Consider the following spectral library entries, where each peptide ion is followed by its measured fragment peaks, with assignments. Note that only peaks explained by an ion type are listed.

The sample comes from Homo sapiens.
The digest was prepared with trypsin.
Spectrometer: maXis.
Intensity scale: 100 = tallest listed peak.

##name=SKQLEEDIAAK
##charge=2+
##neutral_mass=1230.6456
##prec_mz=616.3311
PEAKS
216.134 : 3 (b2+)
344.192 : 6 (b3+)
457.275 : 4 (b4+)
646.343 : 7 (y6+)
775.384 : 15 (y7+)
888.474 : 23 (y8+)
943.475 : 2 (b8+)
998.503 : 16 (y9-H2O+)
1014.510 : 4 (b9+)
1016.529 : 25 (y9+)
1231.658 : 100 (precursor+)
Chance of being right: 99%